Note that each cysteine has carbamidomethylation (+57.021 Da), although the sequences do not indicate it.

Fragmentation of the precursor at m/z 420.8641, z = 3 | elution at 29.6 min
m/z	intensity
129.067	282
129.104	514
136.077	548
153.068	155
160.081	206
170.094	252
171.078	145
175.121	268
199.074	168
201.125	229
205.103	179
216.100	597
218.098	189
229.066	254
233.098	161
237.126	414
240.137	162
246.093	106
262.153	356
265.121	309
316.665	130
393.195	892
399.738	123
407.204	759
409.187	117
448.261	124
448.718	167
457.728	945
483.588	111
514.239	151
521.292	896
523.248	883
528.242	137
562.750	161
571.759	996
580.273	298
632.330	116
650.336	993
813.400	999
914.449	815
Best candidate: TNMTYEKMSR (99%)
PTMs: none
Share of listed intensity explained: 81%
Bonds covered: 9 of 9
Source protein: Transcription factor ETV6 (ETV6, P41212)
Position in protein: 387-396
Organism: Homo sapiens
Precursor neutral mass: 1259.570 Da
Fragment assignments: 813.400 is y6, 571.759 is y9-17^2+, 650.336 is y5, 457.728 is y7^2+, 521.292 is y4, 393.195 is y3, 523.248 is y8^2+, 914.449 is y7, 407.204 is y6^2+, 216.100 is b2, 136.077 is immonium Y, 237.126 is internal TY-28, 262.153 is y2, 265.121 is internal TY, 580.273 is y9^2+, 175.121 is y1, 218.098 is internal NM-28, 205.103 is internal MT-28, 199.074 is b2-17, 448.718 is y7-18^2+, 233.098 is internal MT, 514.239 is y8-18^2+, 316.665 is y5-18^2+, 632.330 is y5-18, 246.093 is internal NM

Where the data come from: Organism of origin: Homo sapiens. Enzyme used for proteolysis: trypsin. The fragments were produced by HCD.